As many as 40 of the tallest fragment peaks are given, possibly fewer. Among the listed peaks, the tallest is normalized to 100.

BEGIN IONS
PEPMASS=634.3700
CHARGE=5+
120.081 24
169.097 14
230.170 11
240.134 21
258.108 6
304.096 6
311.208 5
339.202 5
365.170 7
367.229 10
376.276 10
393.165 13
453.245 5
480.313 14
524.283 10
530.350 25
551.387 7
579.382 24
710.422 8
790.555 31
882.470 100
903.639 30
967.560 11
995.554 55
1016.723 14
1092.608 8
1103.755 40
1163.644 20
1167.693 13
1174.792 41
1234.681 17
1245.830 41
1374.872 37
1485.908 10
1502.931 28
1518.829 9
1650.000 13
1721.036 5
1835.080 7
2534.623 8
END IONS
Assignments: 882.470 b6; 995.554 b7; 1245.830 y8; 1174.792 y7; 1103.755 y6; 1374.872 y9; 790.555 y3; 903.639 y4; 1502.931 y10; 120.081 Imm-F; 579.382 b3; 240.134 int. PAA; 1163.644 b9; 1234.681 b10; 1016.723 y5; 480.313 b2; 169.097 int. PA; 1650.000 y11; 230.170 cleaved tag; 967.560 a7; 1485.908 y10-NH3; 367.229 b1; 524.283 int. PAAVNA; 376.276 y1; 1518.829 b13; 1092.608 b8; 710.422 b4; 1835.080 y13; 551.387 a3; 304.096 int. MGD; 258.108 int. QE; 453.245 int. PAAVN; 339.202 int. PAAV; 1721.036 y12
Proposed peptides:
1) (+229.16)-HLVMGDIPAAVNAFQEAASLLGK(+229.16)K(+229.16), firm, 99%
Formula: C135[13C]12H242N33[15N]3O38S
Monoisotopic mass: 3166.8145 Da
Precursor error: -0.3 ppm
Explained intensity: 91%
Organism: Homo sapiens
Observed mass: 3166.814 Da

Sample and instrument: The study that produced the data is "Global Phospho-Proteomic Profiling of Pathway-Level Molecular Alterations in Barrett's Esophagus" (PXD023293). This sample is of Homo sapiens origin. Recorded for this sample: material: esophageal biopsy; multiplexed: Barrett's esophagus, paired adjacent normal and non-Barrett's control biopsies. Peptides were generated by digestion with trypsin. Mass spectrometer: Q Exactive HF-X. Processing: isotope clusters collapsed and converted to charge 1; other peaks left as measured.